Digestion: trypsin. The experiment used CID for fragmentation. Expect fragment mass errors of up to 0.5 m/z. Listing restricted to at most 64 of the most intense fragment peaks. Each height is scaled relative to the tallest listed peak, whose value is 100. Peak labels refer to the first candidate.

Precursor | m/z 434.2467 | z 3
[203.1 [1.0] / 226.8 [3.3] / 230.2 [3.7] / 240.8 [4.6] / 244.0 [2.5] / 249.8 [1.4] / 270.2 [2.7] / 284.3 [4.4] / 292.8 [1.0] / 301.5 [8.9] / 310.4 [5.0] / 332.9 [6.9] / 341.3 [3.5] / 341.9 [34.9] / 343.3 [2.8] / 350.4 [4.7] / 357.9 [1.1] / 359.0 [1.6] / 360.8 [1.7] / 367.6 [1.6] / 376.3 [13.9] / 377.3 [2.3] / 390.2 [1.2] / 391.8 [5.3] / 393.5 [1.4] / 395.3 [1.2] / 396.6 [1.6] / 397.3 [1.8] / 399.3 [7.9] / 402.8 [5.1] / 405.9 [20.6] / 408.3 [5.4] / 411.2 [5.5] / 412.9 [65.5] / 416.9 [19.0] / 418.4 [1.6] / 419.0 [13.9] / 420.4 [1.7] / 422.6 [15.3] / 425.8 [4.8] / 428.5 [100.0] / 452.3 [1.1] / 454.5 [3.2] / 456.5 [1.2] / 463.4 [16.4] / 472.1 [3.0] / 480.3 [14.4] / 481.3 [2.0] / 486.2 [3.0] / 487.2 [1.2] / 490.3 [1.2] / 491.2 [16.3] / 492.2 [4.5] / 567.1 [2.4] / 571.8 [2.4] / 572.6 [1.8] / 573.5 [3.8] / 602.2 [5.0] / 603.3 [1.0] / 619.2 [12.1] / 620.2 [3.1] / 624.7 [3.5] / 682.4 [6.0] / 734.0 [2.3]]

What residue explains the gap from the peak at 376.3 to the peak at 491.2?
Difference 114.9, in line with aspartate (D) (residue mass 115.0).

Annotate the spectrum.
b4^2+	341.9
b1	343.3
y1	376.3
y1 13C	377.3
b5^2+	405.9
y5^2+	411.2
p-H2O^3+	428.5
b6^2+	463.4
b2	480.3
b2 13C	481.3
y2	491.2
y2 13C	492.2
b4	682.4

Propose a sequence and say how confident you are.
(tmt)-LHSDQDK(tmt)
Estimated confidence: 99%
Lower-ranked matches: none close